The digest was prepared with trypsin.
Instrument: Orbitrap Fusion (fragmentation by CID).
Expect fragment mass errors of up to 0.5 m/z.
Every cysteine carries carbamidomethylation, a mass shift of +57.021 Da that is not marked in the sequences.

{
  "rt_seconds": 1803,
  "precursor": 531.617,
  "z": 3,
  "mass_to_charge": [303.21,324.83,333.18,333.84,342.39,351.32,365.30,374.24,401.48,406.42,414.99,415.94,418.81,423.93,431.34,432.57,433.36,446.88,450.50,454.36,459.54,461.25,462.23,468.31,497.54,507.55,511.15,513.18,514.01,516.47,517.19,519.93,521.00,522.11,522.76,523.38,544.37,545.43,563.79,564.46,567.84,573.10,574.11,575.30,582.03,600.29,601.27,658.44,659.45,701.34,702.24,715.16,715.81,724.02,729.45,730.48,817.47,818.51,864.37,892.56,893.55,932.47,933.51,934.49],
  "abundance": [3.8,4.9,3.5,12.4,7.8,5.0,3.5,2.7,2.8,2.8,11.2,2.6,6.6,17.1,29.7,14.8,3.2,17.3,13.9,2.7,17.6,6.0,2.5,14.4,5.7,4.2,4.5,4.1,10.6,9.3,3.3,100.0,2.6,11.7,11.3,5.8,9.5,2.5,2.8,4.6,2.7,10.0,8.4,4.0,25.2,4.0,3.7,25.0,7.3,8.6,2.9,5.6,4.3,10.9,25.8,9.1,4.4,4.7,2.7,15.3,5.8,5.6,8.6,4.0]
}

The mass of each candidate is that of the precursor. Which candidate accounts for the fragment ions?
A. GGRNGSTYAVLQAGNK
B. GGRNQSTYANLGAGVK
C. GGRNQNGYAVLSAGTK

Selected: B, GGRNQSTYANLGAGVK. b and y ions matched in the spectrum: 6 for A, 19 for B and 5 for C.

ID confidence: 99%
Annotation: {"303.21": "y3", "365.30": "y8++", "374.24": "y4", "423.93": "b8-H2O++", "431.34": "y5", "446.88": "y9++", "468.31": "b9++", "516.47": "b10-H2O++", "544.37": "y6", "545.43": "y6 isotope", "582.03": "b11++", "600.29": "b6", "658.44": "y7", "659.45": "y7 isotope", "701.34": "b7", "702.24": "b7 isotope", "724.02": "b15++", "729.45": "y8", "730.48": "y8 isotope", "864.37": "b8", "892.56": "y9", "893.55": "y9 isotope"}